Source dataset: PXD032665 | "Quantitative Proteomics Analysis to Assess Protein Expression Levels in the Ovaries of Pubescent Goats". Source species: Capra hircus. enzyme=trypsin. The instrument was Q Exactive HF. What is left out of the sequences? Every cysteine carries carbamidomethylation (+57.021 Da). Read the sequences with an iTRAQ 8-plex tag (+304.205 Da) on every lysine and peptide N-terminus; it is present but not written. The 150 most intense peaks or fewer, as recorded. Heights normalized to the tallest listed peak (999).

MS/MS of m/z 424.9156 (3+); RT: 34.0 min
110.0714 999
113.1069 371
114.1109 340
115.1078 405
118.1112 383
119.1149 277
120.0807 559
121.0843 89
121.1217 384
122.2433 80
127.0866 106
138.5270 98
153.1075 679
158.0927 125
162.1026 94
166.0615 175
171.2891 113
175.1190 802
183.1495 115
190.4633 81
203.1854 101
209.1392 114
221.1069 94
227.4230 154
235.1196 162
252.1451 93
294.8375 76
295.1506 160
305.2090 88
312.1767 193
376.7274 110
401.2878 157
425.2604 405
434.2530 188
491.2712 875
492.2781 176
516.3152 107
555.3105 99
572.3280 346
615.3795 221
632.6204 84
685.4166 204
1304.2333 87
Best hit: EGPLFIHR
Reliability: 99%
Molecular formula: C52[13C]7H93N16[15N]O14
Precursor mass error: -3.4 ppm
Intensity explained: 61%
Cleavages seen: 6 of 7
Source protein: Ras GTPase-activating protein 4B (LOC102184306, A0A452G8W3)
Peak identities:
110.0714,H immonium
113.1069,reporter
114.1109,reporter
115.1078,reporter
118.1112,reporter
119.1149,reporter
121.1217,reporter
158.0927,y1-17
175.1190,y1
295.1506,y2-17
305.2090,cleaved tag
312.1767,y2
434.2530,b1
491.2712,b2
492.2781,b2 M+1
555.3105,y4-17
572.3280,y4
685.4166,y5